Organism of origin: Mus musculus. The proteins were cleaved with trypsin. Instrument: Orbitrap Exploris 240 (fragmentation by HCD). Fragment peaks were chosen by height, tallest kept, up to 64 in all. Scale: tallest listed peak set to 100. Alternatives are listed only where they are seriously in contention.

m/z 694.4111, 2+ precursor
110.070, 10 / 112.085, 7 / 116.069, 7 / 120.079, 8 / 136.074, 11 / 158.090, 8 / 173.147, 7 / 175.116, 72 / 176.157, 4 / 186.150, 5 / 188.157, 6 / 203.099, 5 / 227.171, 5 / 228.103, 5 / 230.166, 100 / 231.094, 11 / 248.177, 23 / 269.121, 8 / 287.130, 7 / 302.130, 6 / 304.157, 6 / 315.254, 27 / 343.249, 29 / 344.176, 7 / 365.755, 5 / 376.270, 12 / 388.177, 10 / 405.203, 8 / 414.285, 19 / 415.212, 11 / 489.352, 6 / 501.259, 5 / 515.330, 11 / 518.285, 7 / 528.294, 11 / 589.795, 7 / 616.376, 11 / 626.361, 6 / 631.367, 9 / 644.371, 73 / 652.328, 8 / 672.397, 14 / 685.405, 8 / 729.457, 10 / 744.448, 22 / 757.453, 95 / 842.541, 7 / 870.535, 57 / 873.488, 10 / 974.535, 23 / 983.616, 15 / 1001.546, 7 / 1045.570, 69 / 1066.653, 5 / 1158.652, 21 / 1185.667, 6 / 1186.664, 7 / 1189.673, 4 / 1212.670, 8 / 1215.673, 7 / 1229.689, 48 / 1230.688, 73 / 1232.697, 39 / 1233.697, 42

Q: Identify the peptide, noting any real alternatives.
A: [TMT6plex]-IATELLLTER [0.99]

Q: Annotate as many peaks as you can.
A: 175.12 -> y1 | 304.16 -> y2 | 405.20 -> y3 | 518.29 -> y4 | 631.37 -> y5 | 744.45 -> y6 | 873.49 -> y7 | 974.54 -> y8 | 1045.57 -> y9 | 343.25 -> b1 | 414.29 -> b2 | 515.33 -> b3 | 644.37 -> b4 | 757.45 -> b5 | 870.54 -> b6 | 983.62 -> b7 | 158.09 -> y1-NH3 | 287.13 -> y2-NH3 | 388.18 -> y3-NH3 | 501.26 -> y4-NH3 | 626.36 -> b4-H2O | 1066.65 -> b8-H2O | 315.25 -> a1 | 616.38 -> a4 | 729.46 -> a5 | 842.54 -> a6 | 685.41 -> precursor-H2O^2+ | 203.10 -> int TE-CO | 227.17 -> int LL | 231.09 -> int TE | 302.13 -> int ATE | 344.18 -> int TEL | 415.21 -> int ATEL | 112.09 -> immonium R-NH3 | 230.17 -> tag ion

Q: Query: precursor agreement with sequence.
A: With a calculated m/z of 694.4215, the error comes to -15.0 ppm.